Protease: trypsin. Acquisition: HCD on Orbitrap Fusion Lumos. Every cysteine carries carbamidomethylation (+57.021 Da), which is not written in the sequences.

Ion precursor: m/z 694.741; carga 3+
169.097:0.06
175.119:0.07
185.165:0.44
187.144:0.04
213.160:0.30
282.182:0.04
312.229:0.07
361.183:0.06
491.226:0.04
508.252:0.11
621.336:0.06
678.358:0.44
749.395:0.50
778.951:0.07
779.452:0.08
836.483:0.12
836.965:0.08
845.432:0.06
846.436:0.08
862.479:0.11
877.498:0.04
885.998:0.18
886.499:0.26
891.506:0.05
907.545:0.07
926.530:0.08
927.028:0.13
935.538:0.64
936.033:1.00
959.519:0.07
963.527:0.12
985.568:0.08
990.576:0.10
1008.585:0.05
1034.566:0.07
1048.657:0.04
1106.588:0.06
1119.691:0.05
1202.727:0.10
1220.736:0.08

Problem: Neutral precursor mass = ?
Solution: First m/z − 1.00728, then × 3: 2081.201 Da.

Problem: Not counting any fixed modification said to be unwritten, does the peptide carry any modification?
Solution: No modifications to list.

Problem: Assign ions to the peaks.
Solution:
- 175.119: y1 +R
- 361.183: y3 +GE
- 508.252: y4 +F
- 621.336: y5 +I
- 678.358: y6 +G
- 749.395: y7 +A
- 862.479: y8 +I
- 963.527: y9 +T
- 1034.566: y10 +A
- 778.951: y15(2+)
- 885.998: y17(2+) +VD
- 935.538: y18(2+) +V
- 213.160: b2 +LV
- 312.229: b3 +V
- 1048.657: b10
- 1119.691: b11 +A
- 1220.736: b12 +T
- 491.226: y4-NH3
- 926.530: y18-H2O(2+)
- 1202.727: b12-H2O
- 185.165: a2
- 779.452: y15(2+) 13C
- 886.499: y17(2+) 13C
- 927.028: y18-H2O(2+) 13C
- 936.033: y18(2+) 13C

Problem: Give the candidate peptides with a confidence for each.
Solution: LVVVDRPGVLATIAGIFGER (confident, 99%)

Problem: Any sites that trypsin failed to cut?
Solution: None were missed.

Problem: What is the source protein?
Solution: Homoserine dehydrogenase (Moth_1307, Q2RIW9), residues 354 to 373 (shared; other genes: 1).